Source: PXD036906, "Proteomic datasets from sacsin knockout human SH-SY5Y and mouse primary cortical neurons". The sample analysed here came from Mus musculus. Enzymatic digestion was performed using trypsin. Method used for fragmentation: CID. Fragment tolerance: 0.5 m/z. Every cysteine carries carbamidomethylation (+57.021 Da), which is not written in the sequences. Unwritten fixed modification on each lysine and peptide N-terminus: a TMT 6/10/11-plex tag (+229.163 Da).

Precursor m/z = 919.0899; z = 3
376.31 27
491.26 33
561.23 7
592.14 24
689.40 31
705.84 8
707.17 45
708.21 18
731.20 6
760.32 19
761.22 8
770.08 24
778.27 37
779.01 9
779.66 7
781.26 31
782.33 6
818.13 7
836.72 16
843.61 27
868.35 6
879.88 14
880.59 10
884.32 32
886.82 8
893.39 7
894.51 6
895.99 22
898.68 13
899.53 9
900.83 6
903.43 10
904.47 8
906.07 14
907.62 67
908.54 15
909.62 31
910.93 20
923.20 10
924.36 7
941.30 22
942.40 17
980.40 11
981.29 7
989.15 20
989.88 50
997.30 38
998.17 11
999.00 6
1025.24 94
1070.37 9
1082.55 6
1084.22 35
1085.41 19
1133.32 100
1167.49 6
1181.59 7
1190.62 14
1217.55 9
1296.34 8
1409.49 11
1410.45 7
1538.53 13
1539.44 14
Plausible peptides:
#1 DSEGYSESPDLEFEYADTDK [99%]
Modified residues: only the fixed ones; Chemical formula: C114[13C]8H177N23[15N]2O47; Calculated mass: 2754.2438 Da; Matched intensity: 72%; Bond coverage: 15 of 19; Taxon: Mus musculus; Measured neutral mass: 2754.248 Da
Peak annotations: 376.31 y1; 491.26 y2; 592.14 y3; 707.17 y4; 778.27 y5; 941.30 y6; 1070.37 y7; 1217.55 y8; 836.72 y12(2+); 879.88 y13(2+); 561.23 b3; 781.26 b5; 868.35 b6; 997.30 b7; 1084.22 b8; 1296.34 b10; 1409.49 b11; 1538.53 b12; 770.08 b12(2+); 843.61 b13(2+); 907.62 b14(2+); 989.88 b15(2+); 1025.24 b16(2+); 1082.55 b17(2+); 1133.32 b18(2+); 1190.62 b19(2+); 760.32 y5-H2O; 923.20 y6-H2O; 898.68 b14-H2O(2+); 980.40 b15-H2O(2+); 708.21 y4+i; 782.33 b5+i; 998.17 b7+i; 1085.41 b8+i; 1410.45 b11+i; 1539.44 b12+i